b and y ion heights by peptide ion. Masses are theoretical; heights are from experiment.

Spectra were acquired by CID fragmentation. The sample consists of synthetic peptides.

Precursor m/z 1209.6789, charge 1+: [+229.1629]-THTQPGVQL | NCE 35
- 468.277[9%] = b2
- 513.303[8%] = y5
- 569.324[12%] = b3
- 641.362[2%] = y6
- 697.383[100%] = b4
- 794.436[2%] = b5
- 851.457[10%] = b6
- 879.468[14%] = y8
- 950.526[48%] = b7
- 1078.584[52%] = b8

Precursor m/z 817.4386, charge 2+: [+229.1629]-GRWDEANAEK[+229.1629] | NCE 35
- 287.192[1%] = b1
- 376.276[27%] = y1
- 443.293[9%] = b2
- 505.318[8%] = y2
- 529.764[1%] = b7^2+
- 565.283[3%] = b8^2+
- 576.355[11%] = y3
- 629.372[12%] = b3
- 674.346[4%] = y9^2+
- 690.398[9%] = y4
- 744.399[100%] = b4
- 761.435[36%] = y5
- 873.442[24%] = b5
- 890.478[77%] = y6
- 944.479[4%] = b6
- 1005.505[8%] = y7
- 1058.522[8%] = b7
- 1129.559[5%] = b8
- 1191.584[14%] = y8
- 1258.601[30%] = b9

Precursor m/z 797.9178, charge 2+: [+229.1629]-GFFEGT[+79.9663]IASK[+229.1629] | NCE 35
- 287.192[6%] = b1
- 376.276[28%] = y1
- 434.260[14%] = b2
- 463.308[32%] = y2
- 534.345[47%] = y3
- 581.328[17%] = b3
- 647.429[100%] = y4
- 654.826[3%] = y9^2+
- 710.371[38%] = b4
- 767.393[19%] = b5
- 828.443[2%] = y5
- 885.464[9%] = y6
- 948.407[2%] = b6
- 1014.507[2%] = y7
- 1061.491[2%] = b7
- 1132.528[15%] = b8
- 1161.575[7%] = y8
- 1219.560[4%] = b9
- 1308.644[2%] = y9

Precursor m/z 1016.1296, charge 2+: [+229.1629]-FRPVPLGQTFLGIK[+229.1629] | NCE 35
- 376.276[100%] = y1
- 377.239[31%] = b1
- 489.360[31%] = y2
- 498.813[9%] = b7^2+
- 518.324[1%] = y7^2+
- 533.340[23%] = b2
- 546.381[69%] = y3
- 562.843[6%] = b8^2+
- 613.366[21%] = b9^2+
- 630.393[3%] = b3
- 651.903[2%] = y10^2+
- 659.465[36%] = y4
- 686.901[15%] = b10^2+
- 701.437[32%] = y11^2+
- 729.461[27%] = b4
- 743.443[20%] = b11^2+
- 749.963[6%] = y12^2+
- 771.953[61%] = b12^2+
- 806.534[33%] = y5
- 826.514[2%] = b5
- 828.495[23%] = b13^2+
- 907.581[24%] = y6
- 939.598[21%] = b6
- 996.619[11%] = b7
- 1035.640[4%] = y7
- 1092.661[25%] = y8
- 1124.678[14%] = b8
- 1205.745[4%] = y9
- 1225.725[11%] = b9
- 1302.798[75%] = y10
- 1372.794[19%] = b10
- 1401.867[2%] = y11
- 1485.878[43%] = b11
- 1498.919[53%] = y12
- 1542.899[21%] = b12
- 1655.021[8%] = y13
- 1655.984[47%] = b13

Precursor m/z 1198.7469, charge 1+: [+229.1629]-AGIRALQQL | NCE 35
- 358.229[10%] = b2
- 471.313[24%] = b3
- 572.340[1%] = y5
- 627.414[43%] = b4
- 698.451[11%] = b5
- 728.441[11%] = y6
- 811.535[33%] = b6
- 841.525[8%] = y7
- 898.547[17%] = y8
- 939.594[63%] = b7
- 1067.652[100%] = b8